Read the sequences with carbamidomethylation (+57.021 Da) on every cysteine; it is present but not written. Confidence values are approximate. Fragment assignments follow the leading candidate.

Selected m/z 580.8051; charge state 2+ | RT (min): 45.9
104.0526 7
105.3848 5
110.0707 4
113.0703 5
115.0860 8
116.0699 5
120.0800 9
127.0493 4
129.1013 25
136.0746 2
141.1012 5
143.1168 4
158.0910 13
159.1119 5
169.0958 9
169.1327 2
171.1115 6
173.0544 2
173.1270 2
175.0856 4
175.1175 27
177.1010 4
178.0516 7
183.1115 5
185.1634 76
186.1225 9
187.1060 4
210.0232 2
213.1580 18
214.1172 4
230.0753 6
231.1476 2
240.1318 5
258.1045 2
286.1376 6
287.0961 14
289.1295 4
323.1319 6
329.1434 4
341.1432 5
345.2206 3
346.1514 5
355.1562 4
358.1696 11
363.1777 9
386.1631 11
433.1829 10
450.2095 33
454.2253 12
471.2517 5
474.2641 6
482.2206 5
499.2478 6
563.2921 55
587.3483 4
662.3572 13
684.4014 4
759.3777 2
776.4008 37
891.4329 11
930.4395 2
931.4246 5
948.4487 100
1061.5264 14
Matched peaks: 175.1175 y1 +R, 363.1777 y3 +GM, 450.2095 y4 +S, 563.2921 y5 +I, 662.3572 y6 +V, 776.4008 y7 +N, 891.4329 y8 +D, 948.4487 y9 +G, 1061.5264 y10 +L, 213.1580 b2 +VL, 499.2478 b5 +GDN, 158.0910 y1-NH3, 289.1295 y2-NH3, 346.1514 y3-NH3, 433.1829 y4-NH3, 759.3777 y7-NH3, 930.4395 y9-H2O, 931.4246 y9-NH3, 482.2206 b5-NH3, 185.1634 a2, 471.2517 a5, 143.1168 int(LG-CO), 171.1115 int(LG), 173.0544 int(GD), 186.1225 int(NV-CO), 214.1172 int(NV), 230.0753 int(DN), 286.1376 int(LGD), 287.0961 int(GDN), 329.1434 int(DNV), 386.1631 int(GDNV), 104.0526 imm(M)
Leading candidate: VLGDNVISGMR
Confidence: 99%
Next best: n/a
Mods: none
Molecular formula: C48H85N15O16S
Monoisotopic mass: 1159.6019 Da
Precursor error: -5.4 ppm
Intensity explained: 74%
Cleavages seen: 9 of 10
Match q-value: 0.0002
From protein: Oxidoreductase (SCO3092, Q8CJX7)
Location: 311-321
Species: Streptomyces coelicolor
Measured neutral mass: 1159.596 Da
Order taken from the database: G9-M10

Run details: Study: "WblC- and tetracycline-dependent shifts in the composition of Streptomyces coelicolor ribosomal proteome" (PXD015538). In terms of species, the sample is from Streptomyces coelicolor A3(2). Experimental condition: strain: A3(2); material: 70S ribosome fraction; genotype: wild type; treatment: untreated. Digestion protease: trypsin. MS2 spectra: HCD, acquired on Q Exactive.